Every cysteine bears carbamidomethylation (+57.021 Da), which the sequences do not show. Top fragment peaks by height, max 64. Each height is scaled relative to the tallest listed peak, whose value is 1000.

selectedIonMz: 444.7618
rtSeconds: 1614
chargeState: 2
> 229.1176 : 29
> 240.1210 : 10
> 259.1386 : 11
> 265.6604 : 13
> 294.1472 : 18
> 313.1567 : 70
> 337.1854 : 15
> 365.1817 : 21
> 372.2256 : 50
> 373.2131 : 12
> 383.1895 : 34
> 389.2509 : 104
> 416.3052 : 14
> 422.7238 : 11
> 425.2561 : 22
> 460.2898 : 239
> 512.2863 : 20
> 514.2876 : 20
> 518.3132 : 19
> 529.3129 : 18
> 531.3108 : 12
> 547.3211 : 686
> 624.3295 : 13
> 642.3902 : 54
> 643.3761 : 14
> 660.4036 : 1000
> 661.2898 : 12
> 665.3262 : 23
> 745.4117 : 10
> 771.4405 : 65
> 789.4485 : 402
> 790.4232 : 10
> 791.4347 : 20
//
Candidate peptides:
- VELSALTR (near certain)
Precursor mass error: +1.6 ppm
Bonds covered: 5 of 7
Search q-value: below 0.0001
Precursor neutral mass: 887.509 Da
Residues whose order the peaks leave open: L6-R8
Peak annotations: y3 = 389.2509 | y4 = 460.2898 | y5 = 547.3211 | y6 = 660.4036 | y7 = 789.4485 | b2 = 229.1176 | y2-NH3 = 259.1386 | y3-NH3 = 372.2256 | y5-H2O = 529.3129 | y6-H2O = 642.3902 | y6-NH3 = 643.3761 | y7-H2O = 771.4405

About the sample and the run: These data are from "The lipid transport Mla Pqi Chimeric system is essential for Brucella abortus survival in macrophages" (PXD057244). The sample was taken from Brucella abortus. Recorded for this sample: material: cell lysate; extract: Strep-tag affinity pull-down of MpcA (MagStrep XT beads). The protease here was trypsin. Acquisition instrument: timsTOF Pro.